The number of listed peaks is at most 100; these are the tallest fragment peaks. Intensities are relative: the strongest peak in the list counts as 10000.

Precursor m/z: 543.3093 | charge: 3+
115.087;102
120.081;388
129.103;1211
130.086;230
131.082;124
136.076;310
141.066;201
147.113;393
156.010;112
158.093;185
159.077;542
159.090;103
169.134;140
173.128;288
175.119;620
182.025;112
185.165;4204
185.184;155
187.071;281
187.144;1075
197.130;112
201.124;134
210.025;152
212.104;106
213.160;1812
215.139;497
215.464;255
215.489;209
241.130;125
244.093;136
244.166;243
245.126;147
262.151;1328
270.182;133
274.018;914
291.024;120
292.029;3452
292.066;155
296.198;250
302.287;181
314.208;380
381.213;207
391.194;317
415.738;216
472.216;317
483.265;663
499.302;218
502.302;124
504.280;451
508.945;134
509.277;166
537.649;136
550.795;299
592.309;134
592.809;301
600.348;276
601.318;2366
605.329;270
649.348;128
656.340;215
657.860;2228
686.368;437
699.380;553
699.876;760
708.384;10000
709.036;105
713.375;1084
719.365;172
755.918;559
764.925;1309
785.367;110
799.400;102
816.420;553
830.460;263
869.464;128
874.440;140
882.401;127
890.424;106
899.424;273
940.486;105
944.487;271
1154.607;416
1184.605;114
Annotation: 175.119 [y1 +R] | 262.151 [y2 +S] | 391.194 [y3 +E] | 504.280 [y4 +I] | 605.329 [y5 +T] | 719.365 [y6 +N] | 816.420 [y7 +P] | 944.487 [y8 +Q] | 550.795 [y9 2+ +R] | 601.318 [y10 2+ +T] | 657.860 [y11 2+ +I] | 708.384 [y12 2+ +T] | 764.925 [y13 2+ +L] | 213.160 [b2 +VL] | 314.208 [b3 +T] | 158.093 [y1-NH3] | 245.126 [y2-NH3] | 799.400 [y7-NH3] | 1184.605 [y10-NH3] | 592.309 [y10-H2O 2+] | 592.809 [y10-NH3 2+] | 649.348 [y11-NH3 2+] | 699.380 [y12-H2O 2+] | 699.876 [y12-NH3 2+] | 755.918 [y13-H2O 2+] | 296.198 [b3-H2O] | 185.165 [a2] | 187.144 [int. LT-CO] | 197.130 [int. LT-H2O] | 212.104 [int. PN] | 215.139 [int. LT] | 483.265 [int. TRQP] | 499.302 [int. ITRQ]
Top hit: VLTITRQPNTIESR (99%)
Modified residues: none
Calculated monoisotopic mass: 1626.9053 Da
Precursor mass error: +0.5 ppm
Intensity explained: 67%
Backbone bonds with an ion: 13 of 13
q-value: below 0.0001
Taxon: Ectocarpus siliculosus
Observed mass: 1626.906 Da
Stretches of unproven order: none

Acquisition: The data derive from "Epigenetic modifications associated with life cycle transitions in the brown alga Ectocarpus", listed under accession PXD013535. Organism of origin: Ectocarpus siliculosus. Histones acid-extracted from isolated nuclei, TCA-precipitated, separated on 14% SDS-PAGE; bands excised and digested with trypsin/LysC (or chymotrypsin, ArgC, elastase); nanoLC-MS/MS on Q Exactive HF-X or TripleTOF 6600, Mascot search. Sample details: strain: Ec32; material: histones from isolated nuclei; extract: acid-extracted histones, SDS-PAGE gel band, protease digest. Proteins were proteolysed with trypsin. Instrument: Q Exactive HF-X, HCD.